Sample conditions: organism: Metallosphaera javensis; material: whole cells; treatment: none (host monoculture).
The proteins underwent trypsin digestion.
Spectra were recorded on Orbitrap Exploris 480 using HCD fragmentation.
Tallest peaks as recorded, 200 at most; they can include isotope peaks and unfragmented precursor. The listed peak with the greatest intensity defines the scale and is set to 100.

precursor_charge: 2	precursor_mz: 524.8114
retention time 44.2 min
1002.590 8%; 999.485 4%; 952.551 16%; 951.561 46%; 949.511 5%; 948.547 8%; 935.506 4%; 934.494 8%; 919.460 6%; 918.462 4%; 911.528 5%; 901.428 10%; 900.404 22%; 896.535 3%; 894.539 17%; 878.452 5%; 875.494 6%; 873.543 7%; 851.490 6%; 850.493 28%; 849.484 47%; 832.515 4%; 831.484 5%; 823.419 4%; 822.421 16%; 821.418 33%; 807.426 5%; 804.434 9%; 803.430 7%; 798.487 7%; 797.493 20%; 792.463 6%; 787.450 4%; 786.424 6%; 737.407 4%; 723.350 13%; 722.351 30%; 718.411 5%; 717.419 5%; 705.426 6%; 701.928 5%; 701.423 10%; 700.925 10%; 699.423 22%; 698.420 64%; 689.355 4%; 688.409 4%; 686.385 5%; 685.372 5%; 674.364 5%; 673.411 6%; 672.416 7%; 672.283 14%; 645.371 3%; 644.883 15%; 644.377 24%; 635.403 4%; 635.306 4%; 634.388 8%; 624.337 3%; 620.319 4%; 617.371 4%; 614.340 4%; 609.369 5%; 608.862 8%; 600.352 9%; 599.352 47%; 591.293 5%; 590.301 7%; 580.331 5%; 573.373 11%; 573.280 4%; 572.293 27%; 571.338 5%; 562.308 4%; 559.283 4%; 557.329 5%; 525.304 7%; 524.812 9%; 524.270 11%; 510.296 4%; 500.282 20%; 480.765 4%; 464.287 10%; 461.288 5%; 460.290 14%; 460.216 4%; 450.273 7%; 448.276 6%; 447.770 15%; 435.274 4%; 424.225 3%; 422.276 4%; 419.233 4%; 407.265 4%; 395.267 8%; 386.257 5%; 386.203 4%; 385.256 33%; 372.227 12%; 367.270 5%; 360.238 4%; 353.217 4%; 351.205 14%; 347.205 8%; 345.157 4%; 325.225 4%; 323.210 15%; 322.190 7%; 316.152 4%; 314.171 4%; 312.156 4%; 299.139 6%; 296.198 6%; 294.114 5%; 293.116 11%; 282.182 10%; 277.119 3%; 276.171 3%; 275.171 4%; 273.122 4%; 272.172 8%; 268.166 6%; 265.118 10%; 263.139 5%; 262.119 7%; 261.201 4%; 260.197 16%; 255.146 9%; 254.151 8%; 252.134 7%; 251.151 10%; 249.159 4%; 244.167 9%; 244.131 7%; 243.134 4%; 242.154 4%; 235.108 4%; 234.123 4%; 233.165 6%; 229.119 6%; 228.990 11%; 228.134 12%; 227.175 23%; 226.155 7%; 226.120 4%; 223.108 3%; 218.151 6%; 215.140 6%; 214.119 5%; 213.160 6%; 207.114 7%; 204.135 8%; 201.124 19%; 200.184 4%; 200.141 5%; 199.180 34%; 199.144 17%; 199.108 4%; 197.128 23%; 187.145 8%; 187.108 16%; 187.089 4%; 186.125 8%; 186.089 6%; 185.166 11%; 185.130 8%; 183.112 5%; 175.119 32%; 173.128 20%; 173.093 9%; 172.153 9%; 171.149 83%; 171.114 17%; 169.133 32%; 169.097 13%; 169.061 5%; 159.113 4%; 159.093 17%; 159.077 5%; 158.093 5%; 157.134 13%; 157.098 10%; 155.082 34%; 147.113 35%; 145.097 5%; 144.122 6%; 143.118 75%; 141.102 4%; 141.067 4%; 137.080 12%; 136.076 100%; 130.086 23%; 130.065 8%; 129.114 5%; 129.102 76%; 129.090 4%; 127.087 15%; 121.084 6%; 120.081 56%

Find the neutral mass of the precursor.
Neutral mass = 2 × (m/z − 1.00728) = 1047.608 Da.

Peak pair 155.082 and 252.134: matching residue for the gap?
The observed gap, 97.052, agrees with the residue mass of proline (P), 97.053.

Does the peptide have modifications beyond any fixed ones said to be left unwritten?
No, none.

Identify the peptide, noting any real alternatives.
PGPVVVDIPR
Certainty: confident, 99%

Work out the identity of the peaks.
127.087  a2
129.114  imm R
155.082  b2
158.093  y1-NH3
175.119  y1
234.123  b3-H2O
252.134  b3
254.151  int(GPV)
255.146  y2-NH3
272.172  y2
296.198  int(PVV)
314.171  int(VVD)
323.210  a4
351.205  b4
353.217  int(GPVV)
385.256  y3
386.257  y3 iso1
395.267  int(PVVV)
422.276  a5
447.770  y8++
448.276  y8++ iso1
450.273  b5
500.282  y4
510.296  int(PVVVD)
524.812  precursor++
599.352  y5
600.352  y5 iso1
698.420  y6
699.423  y6 iso1
797.493  y7
894.539  y8
951.561  y9

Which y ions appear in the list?
y1, y2, y3, y4, y5, y6, y7, y8 and y9.